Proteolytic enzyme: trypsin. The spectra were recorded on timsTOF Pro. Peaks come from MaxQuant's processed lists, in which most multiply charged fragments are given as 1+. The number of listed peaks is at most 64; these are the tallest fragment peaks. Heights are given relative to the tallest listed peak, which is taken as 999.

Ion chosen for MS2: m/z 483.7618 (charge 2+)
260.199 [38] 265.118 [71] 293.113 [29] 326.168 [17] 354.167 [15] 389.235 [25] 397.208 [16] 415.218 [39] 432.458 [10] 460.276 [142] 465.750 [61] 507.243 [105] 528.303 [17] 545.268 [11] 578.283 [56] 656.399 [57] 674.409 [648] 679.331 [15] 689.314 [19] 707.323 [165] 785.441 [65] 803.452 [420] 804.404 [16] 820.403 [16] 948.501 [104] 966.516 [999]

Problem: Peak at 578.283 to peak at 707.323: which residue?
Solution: The spacing comes out at 129.040. That corresponds to glutamate (E), residue mass 129.043.

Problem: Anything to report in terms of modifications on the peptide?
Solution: Yes, it carries hydroxyisobutyrylation on K3.

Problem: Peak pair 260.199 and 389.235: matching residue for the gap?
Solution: They sit 129.036 apart, and that matches glutamate (E) (residue mass 129.043).

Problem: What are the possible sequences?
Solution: YEK[hydroxyisobutyryl]AEIK [90%]

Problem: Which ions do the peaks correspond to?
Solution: {"260.199": "y2", "265.118": "a2", "293.113": "b2", "354.167": "b5++", "389.235": "y3", "397.208": "int(EK[hydroxyisobutyryl]A-H2O)", "415.218": "int(EK[hydroxyisobutyryl]A)", "460.276": "y4", "507.243": "b3", "528.303": "int(K[hydroxyisobutyryl]AEI)", "578.283": "b4", "656.399": "y5-H2O", "674.409": "y5", "679.331": "a5", "689.314": "b5-H2O", "707.323": "b5", "785.441": "y6-H2O", "803.452": "y6", "820.403": "b6", "966.516": "p"}

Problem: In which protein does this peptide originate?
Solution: Epithelial cell adhesion molecule (Epcam, Q99JW5), residues 298 to 304 (shared; other genes: 1).

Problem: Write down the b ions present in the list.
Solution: b2, b3, b4, b5 and b6.